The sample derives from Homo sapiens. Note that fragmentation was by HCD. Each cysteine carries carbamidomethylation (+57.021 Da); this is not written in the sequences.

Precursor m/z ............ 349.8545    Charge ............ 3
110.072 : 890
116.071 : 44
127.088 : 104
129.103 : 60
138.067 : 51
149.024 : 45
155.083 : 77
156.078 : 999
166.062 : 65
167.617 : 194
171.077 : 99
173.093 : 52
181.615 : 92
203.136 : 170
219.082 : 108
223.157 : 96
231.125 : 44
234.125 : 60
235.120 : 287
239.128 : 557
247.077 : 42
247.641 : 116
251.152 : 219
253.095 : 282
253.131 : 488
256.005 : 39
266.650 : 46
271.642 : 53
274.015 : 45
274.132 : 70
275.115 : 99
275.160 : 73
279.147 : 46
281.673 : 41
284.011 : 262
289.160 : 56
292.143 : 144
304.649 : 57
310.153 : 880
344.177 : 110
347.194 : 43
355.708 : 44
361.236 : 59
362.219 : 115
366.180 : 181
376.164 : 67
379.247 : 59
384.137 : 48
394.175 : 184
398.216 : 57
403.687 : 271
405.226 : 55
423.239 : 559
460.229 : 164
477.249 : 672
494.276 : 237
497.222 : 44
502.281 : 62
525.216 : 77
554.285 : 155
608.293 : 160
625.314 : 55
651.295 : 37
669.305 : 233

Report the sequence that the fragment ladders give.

Precursor record: m/z 349.8545 | charge 3+ | neutral mass 1046.542 Da.

Series: y; read from: C-terminus; start: water plus a proton (19.018):
y1 156.078: +137.060 = H
y2 253.131: +97.053 = P
y3 310.153: +57.022 = G
y4 423.239: +113.086 = L/I
y5 554.285: +131.046 = M
y6 669.305: +115.020 = D
End of the y ladder to MH+: 378.24 = a gap of unknown composition

The b ions, taken from the N-terminus, build up from a proton (1.007):
b? 379.247: +378.240 = a gap of unknown composition
b? 494.276: +115.029 = D
b? 625.314: +131.038 = M

These steps get as far as [378.240 Da]DMLGPH, leaving the gaps open. Read L as L or I.

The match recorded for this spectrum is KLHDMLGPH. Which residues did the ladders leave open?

378.240: KLH, 378.238 by calculation
The peptide's calculated mass is 1046.533 Da.

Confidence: 99%
Labelled peaks: 110.072 imm. H; 127.088 internal-GP-CO; 138.067 y1-H2O; 155.083 internal-GP; 156.078 y1; 181.615 b3-NH3++; 219.082 internal-DM-CO; 223.157 internal-LH-CO; 235.120 y2-H2O; 239.128 b4-NH3++; 247.077 internal-DM; 247.641 b4++; 251.152 internal-LH; 253.095 internal-HD; 253.131 y2; 292.143 y3-H2O; 304.649 b5-NH3++; 310.153 y3; 344.177 parent-NH3+++; 361.236 b3-H2O; 362.219 b3-NH3; 366.180 internal-LHD; 379.247 b3; 384.137 internal-HDM; 398.216 b7++; 403.687 y7++; 405.226 y4-H2O; 423.239 y4; 460.229 y8++; 477.249 b4-NH3; 494.276 b4; 497.222 internal-LHDM; 554.285 y5; 608.293 b5-NH3; 625.314 b5; 651.295 y6-H2O; 669.305 y6